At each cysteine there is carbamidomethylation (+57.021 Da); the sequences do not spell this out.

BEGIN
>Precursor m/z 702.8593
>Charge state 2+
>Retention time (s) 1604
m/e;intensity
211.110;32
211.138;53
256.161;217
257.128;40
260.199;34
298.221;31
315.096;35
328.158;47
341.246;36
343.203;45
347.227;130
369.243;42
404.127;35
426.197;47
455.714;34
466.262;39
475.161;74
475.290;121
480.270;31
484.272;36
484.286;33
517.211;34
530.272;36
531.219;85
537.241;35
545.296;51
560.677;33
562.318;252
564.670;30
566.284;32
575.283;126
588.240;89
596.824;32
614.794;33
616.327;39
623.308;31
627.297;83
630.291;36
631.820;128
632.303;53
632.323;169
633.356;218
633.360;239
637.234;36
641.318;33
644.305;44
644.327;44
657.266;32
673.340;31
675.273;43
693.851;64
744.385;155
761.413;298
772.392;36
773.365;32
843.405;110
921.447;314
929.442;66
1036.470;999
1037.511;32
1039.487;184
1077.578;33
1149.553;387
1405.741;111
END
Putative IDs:
1. AALLDCQASQSLK | firm, 99%
Mods: only the fixed ones; Chemical formula: C58H101N17O21S; Monoisotopic mass: 1403.7079 Da; Error: -2.7 ppm; Explained intensity: 67%; Protein match: L-serine dehydratase (CCNA_03206, A0A0H3CB11); Neutral mass: 1403.704 Da; Cleavage: one end was not made by the enzyme; Stretches of unproven order: L12-K13
Identified fragments: y2 = 260.199; y3 = 347.227; y4 = 475.290; y5 = 562.318; y6 = 633.356; y7 = 761.413; y8 = 921.447; y9 = 1036.470; y10 = 1149.553; y10++ = 575.283; y11++ = 631.820; b3 = 256.161; b4 = 369.243; b5 = 484.272; b6 = 644.305; b8 = 843.405; y5-NH3 = 545.296; y6-NH3 = 616.327; y7-NH3 = 744.385; y10-H2O++ = 566.284; y11-NH3++ = 623.308; b5-H2O = 466.262; precursor-H2O++ = 693.851; internal DCQA = 475.161; y11++ iso1 = 632.323

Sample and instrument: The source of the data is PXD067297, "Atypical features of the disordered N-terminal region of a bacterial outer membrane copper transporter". Organism(s): Caulobacter vibrioides NA1000. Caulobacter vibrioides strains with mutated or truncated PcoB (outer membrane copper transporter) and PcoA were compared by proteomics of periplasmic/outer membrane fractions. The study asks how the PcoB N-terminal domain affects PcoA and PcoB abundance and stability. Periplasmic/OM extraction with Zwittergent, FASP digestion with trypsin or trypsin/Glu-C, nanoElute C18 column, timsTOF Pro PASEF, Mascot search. The sample: strain: NA1000; medium: PYE. The proteins had been digested by trypsin. Analysis was carried out on timsTOF Pro.